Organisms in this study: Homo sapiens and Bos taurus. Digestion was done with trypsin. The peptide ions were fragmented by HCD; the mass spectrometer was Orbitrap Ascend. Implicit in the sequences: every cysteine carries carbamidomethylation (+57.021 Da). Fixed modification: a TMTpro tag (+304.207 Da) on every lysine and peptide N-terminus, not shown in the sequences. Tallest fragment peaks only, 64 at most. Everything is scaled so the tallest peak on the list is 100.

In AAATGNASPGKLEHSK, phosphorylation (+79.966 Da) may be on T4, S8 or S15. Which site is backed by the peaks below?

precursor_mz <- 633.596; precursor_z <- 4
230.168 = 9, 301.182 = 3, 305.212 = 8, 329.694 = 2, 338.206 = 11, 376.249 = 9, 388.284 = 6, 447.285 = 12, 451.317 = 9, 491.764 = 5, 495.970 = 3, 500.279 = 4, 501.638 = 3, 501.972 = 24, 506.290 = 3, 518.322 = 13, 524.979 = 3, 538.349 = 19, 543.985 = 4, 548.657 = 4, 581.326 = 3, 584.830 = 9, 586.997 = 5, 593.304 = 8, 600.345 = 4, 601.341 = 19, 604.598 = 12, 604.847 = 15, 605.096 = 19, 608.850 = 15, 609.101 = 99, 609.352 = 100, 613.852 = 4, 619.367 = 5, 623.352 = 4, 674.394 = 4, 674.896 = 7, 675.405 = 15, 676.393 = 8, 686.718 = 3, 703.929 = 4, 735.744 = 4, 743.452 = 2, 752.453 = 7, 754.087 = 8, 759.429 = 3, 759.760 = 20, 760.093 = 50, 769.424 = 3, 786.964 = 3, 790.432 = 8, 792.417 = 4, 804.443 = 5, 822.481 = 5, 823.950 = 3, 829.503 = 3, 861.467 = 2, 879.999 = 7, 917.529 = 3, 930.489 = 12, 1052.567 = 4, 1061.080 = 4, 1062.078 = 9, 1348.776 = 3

When tested against b4 at 619.367, b5 at 676.393 and b6 at 790.432, the placement at S8 holds and the placement at T4 does not. Supporting ion data: y8(3+) at 501.972, y2 at 538.349 and y3 at 675.405. Fit: S8, not S15. It sits on S8: AAATGNAS[Phospho]PGKLEHSK.

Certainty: high
Fragment annotation:
mz,ion
305.212,whole tag
329.694,y3-NH3(2+)
338.206,y3(2+)
376.249,b1
447.285,b2
451.317,y1
501.972,y8(3+)
518.322,b3
538.349,y2
609.101,parent-H3PO4(4+)
609.352,parent-H3PO4(4+) iso1
619.367,b4
675.405,y3
676.393,b5
703.929,y7(2+)
743.452,y8-H2O(2+)
752.453,y8(2+)
786.964,y9-H3PO4(2+)
790.432,b6
804.443,y4
822.481,y10-H3PO4(2+)
829.503,int. PGKLE
861.467,b7
879.999,b13-H3PO4(2+)
917.529,y5
930.489,b8-H3PO4